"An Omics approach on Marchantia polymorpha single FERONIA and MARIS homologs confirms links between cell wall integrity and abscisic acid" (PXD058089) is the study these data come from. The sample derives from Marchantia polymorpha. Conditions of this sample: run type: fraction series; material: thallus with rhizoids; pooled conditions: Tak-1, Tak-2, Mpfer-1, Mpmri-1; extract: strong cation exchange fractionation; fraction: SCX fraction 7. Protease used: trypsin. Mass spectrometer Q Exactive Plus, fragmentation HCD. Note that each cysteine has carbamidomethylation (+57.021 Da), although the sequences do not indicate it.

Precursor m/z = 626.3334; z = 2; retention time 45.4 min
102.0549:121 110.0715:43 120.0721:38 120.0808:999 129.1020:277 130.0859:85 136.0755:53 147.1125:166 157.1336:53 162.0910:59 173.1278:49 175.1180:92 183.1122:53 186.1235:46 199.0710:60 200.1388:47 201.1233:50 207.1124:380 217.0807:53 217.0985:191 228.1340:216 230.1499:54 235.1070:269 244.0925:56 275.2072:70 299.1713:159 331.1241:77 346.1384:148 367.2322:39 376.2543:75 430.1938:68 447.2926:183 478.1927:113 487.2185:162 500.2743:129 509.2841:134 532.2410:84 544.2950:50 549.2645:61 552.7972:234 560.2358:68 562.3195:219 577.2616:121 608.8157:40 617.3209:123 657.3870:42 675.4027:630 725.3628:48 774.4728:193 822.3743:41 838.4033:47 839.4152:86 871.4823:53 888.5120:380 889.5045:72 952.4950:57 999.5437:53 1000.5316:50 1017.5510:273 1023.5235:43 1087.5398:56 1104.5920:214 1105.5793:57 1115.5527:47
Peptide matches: {"FSENVLDATKK": 0.99}
Calculated mass: 1250.6507 Da; Error: +1.3 ppm; Bond coverage: 10 of 10; Protein: oligopeptidase A (AXG93_4079s1310, A0A176VT97); Location: 290-300; Protein's organism: Marchantia polymorpha; Measured neutral mass: 1250.652 Da; Order taken from the database: none
Ions assigned:
Imm-E 102.0549
Imm-F 120.0808
y1-H2O 129.1020
y1-NH3 130.0859
y1 147.1125
int SE-H2O 199.0710
a2 207.1124
int SE 217.0807
b2-H2O 217.0985
int TK 230.1499
b2 235.1070
int EN 244.0925
y2 275.2072
int SEN 331.1241
b3-H2O 346.1384
y3 376.2543
int SENV 430.1938
y4 447.2926
b4 478.1927
y9-H2O++ 500.2743
y9++ 509.2841
a5 549.2645
y10++ 552.7972
b5-NH3 560.2358
y5 562.3195
b5 577.2616
parent-H2O++ 617.3209
y6-H2O 657.3870
y6 675.4027
y7 774.4728
y8-NH3 871.4823
y8 888.5120
y9-H2O 999.5437
y9-NH3 1000.5316
y9 1017.5510
b10-H2O 1087.5398
y10 1104.5920